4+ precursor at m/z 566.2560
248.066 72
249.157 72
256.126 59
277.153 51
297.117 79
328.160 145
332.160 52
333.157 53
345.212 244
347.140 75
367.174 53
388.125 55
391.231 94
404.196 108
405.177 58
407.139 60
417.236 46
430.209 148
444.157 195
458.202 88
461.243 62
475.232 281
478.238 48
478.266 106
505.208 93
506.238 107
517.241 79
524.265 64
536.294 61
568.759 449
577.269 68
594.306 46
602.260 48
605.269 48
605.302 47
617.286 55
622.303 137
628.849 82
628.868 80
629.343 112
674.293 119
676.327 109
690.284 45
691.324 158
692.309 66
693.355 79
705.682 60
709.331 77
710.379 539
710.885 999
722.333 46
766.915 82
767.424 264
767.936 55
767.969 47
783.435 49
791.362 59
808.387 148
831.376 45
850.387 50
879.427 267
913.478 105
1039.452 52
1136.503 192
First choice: AAANFFSASC[Carbamidomethyl]VPC[Carbamidomethyl]ADQSSFPK (prob. 99%)
Modified residues: carbamidomethylation on C10 and carbamidomethylation on C13; Formula: C98H144N26O32S2; Calculated monoisotopic mass: 2260.9881 Da; Error: +3.0 ppm; Bonds covered: 11 of 20; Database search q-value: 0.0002; Species: Bos taurus; Measured neutral mass: 2260.995 Da; Residues the ladder does not order: A1-N4, A8-V11, Q16-S17, F19-K21
Fragment assignments:
328.160 → b4
332.160 → int SFP
333.157 → int ANF
347.140 → int SC[Carbamidomethyl]V
391.231 → y3
404.196 → int AANF
444.157 → int PC[Carbamidomethyl]AD
458.202 → b5-NH3
461.243 → y4-NH3
475.232 → b5
478.266 → y4
568.759 → y10++
594.306 → a6
605.269 → b6-NH3
622.303 → b6
676.327 → y6-NH3
691.324 → b7-H2O
692.309 → b7-NH3
693.355 → y6
709.331 → b7
791.362 → y7-NH3
808.387 → y7
850.387 → b9-NH3
879.427 → y8
1039.452 → y9
1136.503 → y10

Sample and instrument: The study covers Homo sapiens and Sus scrofa domesticus. Experimental condition: material: bioengineered gastric mucus (organoid air-liquid interface monolayer); strain: gastric organoid. The proteins were cleaved with trypsin. Acquisition instrument: Bruker Daltonics timsTOF series.